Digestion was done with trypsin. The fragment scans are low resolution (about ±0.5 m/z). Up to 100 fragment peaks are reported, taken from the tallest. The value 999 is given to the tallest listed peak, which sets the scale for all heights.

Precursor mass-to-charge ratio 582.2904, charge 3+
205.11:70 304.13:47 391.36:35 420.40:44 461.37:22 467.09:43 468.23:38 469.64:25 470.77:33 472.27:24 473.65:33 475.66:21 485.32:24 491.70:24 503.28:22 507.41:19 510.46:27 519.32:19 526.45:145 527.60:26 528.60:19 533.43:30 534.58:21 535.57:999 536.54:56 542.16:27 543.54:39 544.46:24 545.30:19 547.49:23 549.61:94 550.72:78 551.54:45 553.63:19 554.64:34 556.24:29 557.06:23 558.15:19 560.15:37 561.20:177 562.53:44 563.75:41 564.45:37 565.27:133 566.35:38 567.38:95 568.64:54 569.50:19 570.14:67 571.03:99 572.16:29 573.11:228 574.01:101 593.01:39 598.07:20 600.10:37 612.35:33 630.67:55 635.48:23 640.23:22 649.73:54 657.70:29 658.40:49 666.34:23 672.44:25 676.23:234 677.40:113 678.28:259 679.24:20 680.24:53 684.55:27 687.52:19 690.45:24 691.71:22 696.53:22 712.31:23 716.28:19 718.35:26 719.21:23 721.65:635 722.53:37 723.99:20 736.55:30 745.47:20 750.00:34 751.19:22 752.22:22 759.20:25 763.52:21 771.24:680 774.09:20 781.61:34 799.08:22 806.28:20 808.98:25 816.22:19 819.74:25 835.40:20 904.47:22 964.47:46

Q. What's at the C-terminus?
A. K, that is, lysine.

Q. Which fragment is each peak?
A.
- 535.57: y_9++
- 721.65: y_13++
- 771.24: y_14++ +V
- 205.11: b_2 +GM(+15.99)
- 304.13: b_3 +V
- 561.20: b_6 +SGL
- 676.23: b_7 +D
- 526.45: y_9-H2O++
- 678.28: y_12++ or b_13-H2O++
- 677.40: b_7 isotope

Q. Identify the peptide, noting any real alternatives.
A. GM(+15.99)VSGLDPHSVYLEPK
Confidence: strong

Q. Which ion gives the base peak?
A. The annotation at m/z 535.57 is y_9++, which stands for the last 9 residues (PHSVYLEPK), charge 2+.

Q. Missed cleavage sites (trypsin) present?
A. Missed cleavages: none.